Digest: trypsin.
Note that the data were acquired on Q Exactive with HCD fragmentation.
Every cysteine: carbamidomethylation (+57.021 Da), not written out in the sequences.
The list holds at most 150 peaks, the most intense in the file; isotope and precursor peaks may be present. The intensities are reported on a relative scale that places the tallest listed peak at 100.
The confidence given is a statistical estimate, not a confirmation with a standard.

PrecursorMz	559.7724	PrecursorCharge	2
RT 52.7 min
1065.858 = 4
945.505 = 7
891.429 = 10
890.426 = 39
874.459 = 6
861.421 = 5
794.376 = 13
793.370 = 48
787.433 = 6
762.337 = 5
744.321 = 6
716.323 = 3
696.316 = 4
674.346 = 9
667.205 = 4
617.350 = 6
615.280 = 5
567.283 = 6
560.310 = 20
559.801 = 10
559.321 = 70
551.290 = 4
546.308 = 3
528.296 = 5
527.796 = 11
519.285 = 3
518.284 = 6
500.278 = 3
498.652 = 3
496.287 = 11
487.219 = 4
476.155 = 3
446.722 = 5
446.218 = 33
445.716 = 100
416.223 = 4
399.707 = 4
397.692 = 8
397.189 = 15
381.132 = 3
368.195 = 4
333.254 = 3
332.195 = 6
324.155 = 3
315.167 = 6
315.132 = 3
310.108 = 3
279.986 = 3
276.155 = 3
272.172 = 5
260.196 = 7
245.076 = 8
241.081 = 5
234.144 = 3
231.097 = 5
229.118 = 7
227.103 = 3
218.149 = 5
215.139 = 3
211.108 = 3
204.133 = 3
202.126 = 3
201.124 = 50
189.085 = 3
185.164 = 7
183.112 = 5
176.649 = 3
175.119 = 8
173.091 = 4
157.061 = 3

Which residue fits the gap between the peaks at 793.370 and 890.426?
A difference of 97.056 is observed; it matches proline (P), residue mass 97.053.

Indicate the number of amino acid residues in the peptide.
The peptide has 9 residues.

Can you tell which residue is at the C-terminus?
Lysine, i.e. K.

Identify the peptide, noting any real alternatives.
DIPPEYQEK
Conf.: secure

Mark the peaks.
276.155 -> y2, 567.283 -> y4, 696.316 -> y5, 793.370 -> y6, 397.189 -> y6++, 890.426 -> y7, 445.716 -> y7++, 229.118 -> b2, 211.108 -> b2-H2O, 201.124 -> a2, 227.103 -> PE internal, 324.155 -> PPE internal, 487.219 -> PPEY internal, 615.280 -> PPEYQ internal, 744.321 -> PPEYQE internal, 202.126 -> a2 13C, 397.692 -> y6++ 13C, 446.218 -> y7++ 13C, 446.722 -> y7++ 13C2, 794.376 -> y6 13C, 891.429 -> y7 13C

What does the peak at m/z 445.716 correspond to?
m/z 445.716 is y7++: the last 7 residues (PPEYQEK), charge 2+.

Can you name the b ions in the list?
b2.

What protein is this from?
Elongation factor G (fusA, O66428), residues 203 to 211.